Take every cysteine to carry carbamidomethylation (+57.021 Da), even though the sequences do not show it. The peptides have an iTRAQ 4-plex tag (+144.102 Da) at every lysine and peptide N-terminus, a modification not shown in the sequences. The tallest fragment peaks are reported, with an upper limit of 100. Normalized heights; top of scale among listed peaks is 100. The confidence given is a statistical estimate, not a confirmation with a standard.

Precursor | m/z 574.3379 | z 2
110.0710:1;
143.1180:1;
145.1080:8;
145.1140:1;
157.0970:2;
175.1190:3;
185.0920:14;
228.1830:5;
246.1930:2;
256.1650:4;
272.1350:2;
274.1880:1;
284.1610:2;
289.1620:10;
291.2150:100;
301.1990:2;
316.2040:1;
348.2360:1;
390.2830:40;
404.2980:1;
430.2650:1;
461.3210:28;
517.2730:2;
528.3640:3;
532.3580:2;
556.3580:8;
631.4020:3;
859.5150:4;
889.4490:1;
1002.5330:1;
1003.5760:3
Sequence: VKDLDNR (prob. 90%)
PTMs: only the fixed ones | Chemical formula: C43[13C]6H86N14[15N]2O15 | Precursor mass error: +1.0 ppm | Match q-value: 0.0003 | From protein: Dolichyl-diphosphooligosaccharide--protein glycosyltransferase subunit STT3A (Stt3a, P46978) | Residues: 694-700 | Precursor neutral mass: 1146.661 Da | Order taken from the database: V1-D3, L4-D5
Peak annotations: 145.1080: intact tag | 175.1190: y1 | 272.1350: y2-NH3 | 289.1620: y2 | 430.2650: b5++ | 517.2730: y4 | 631.4020: b3 | 859.5150: b5

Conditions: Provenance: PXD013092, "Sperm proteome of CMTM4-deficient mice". Origin (species): Mus musculus. The sample: material: sperm; itraq mix: Cmtm4 knockout and wild type. Protease used: trypsin. Spectra from Q Exactive.